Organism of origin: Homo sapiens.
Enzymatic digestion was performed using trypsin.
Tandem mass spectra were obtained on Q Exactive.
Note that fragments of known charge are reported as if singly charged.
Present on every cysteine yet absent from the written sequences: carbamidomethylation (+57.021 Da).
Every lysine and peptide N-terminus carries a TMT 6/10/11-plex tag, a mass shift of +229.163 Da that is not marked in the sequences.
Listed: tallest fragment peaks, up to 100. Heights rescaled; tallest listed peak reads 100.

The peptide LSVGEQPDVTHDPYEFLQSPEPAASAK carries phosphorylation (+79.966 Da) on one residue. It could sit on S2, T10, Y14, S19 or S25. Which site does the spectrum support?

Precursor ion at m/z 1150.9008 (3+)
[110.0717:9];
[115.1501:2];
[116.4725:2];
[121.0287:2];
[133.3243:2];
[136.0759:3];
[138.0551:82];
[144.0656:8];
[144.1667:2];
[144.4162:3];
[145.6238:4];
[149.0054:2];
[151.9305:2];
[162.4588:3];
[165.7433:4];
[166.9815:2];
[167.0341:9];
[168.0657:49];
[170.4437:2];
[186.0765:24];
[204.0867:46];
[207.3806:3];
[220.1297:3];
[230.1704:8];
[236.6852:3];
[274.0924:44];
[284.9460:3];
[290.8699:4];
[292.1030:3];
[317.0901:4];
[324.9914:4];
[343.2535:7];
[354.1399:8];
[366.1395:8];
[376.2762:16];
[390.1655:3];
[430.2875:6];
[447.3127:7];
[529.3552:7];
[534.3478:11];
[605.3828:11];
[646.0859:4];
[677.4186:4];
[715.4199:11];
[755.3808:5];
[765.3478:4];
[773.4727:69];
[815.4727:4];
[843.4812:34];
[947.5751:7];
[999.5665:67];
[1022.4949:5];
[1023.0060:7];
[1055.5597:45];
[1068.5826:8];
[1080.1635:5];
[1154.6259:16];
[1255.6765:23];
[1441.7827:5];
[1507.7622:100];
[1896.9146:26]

Localized to S19: LSVGEQPDVTHDPYEFLQS(ph)PEPAASAK. Localization to S19 is in line with b16++ at 1022.4949 and b15+ at 1896.9146; localization to Y14 is not. Fits S19, not S25: y3+ at 534.3478, y6+ at 773.4727 and y8+ at 999.5665. Checked against b10+ at 1255.6765, b12+ at 1507.7622 and b15+ at 1896.9146: S19 fits, no fit for T10.

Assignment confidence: confident
Assignments:
* 376.28 = y1+ +K
* 447.31 = y2+ +A
* 534.35 = y3+ +S
* 605.38 = y4+ +A
* 773.47 = y6+ +PA
* 999.57 = y8+ +PE
* 343.25 = b1+ +L
* 430.29 = b2+ +S
* 529.36 = b3+ +V
* 715.42 = b5+ +GE
* 843.48 = b6+ +Q
* 1055.56 = b8+ +PD
* 1154.63 = b9+ +V
* 1255.68 = b10+ +T
* 1507.76 = b12+ +HD
* 1896.91 = b15+ +PYE
* 1022.49 = b16++ +F
* 1068.58 = y9-H3PO4+
* 354.14 = int(THD)
* 390.17 = int(PYE)
* 110.07 = H immonium
* 136.08 = Y immonium
* 230.17 = cleaved tag